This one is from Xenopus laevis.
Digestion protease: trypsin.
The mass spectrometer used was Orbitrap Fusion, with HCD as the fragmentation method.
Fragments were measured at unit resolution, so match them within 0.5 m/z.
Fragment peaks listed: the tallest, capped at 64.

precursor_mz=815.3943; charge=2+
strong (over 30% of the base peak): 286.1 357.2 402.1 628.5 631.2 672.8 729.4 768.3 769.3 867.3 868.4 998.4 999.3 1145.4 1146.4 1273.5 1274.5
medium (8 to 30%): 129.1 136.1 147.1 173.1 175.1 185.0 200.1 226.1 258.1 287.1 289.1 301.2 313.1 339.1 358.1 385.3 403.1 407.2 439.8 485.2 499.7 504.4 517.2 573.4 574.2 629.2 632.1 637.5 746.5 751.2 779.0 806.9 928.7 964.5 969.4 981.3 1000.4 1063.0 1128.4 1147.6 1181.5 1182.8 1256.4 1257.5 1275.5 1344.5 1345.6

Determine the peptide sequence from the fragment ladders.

The neutral mass is 1628.774 Da for the 2+ precursor at m/z 815.3943.

We read the y series from the C-terminus, starting from water plus a proton (19.018):
y1 175.1: +156.1 = R
y2 289.1: +114.0 = N
y3 402.1: +113.0 = L/I
y4 517.2: +115.1 = D
y5 631.2: +114.0 = N
y6 768.3: +137.1 = H
y7 867.3: +99.0 = V
y8 998.4: +131.1 = M
y9 1145.4: +147.0 = F
y10 1273.5: +128.1 = K/Q
y11 1344.5: +71.0 = A
Difference between MH+ and the last y ion: 285.3 = perhaps E + R, or V + W (order unknown)

b series, N-terminal end first, starting from the mass of a proton (1.007):
b2 173.1: +172.1 = perhaps A + T, or D + G (order unknown)
b3 286.1: +113.0 = L/I
b4 357.2: +71.1 = A
b5 485.2: +128.0 = K/Q

These singly charged ions give only part of the sequence: {172.1}LA(K/Q)FMVHNDLNR. L stands for leucine or isoleucine, which have the same mass.

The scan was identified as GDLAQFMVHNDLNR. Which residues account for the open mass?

- GD: calculated 172.048, observed 172.1
Peptide mass: 1628.773 Da (calculated).

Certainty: confident
Identified fragments: 173.1 [b2], 175.1 [y1], 258.1 [a3], 286.1 [b3], 289.1 [y2], 339.1 [b4-H2O], 357.2 [b4], 402.1 [y3], 403.1 [y3 iso1], 485.2 [b5], 499.7 [y8++], 517.2 [y4], 573.4 [y9++], 631.2 [y5], 637.5 [y10++], 672.8 [y11++], 729.4 [y12++], 751.2 [y6-NH3], 768.3 [y6], 769.3 [y6 iso1], 867.3 [y7], 868.4 [y7 iso1], 981.3 [b9-H2O or y8-NH3], 998.4 [y8], 1128.4 [y9-NH3], 1145.4 [y9], 1146.4 [y9 iso1], 1256.4 [y10-NH3], 1257.5 [y10-NH3 iso1], 1273.5 [y10], 1344.5 [y11]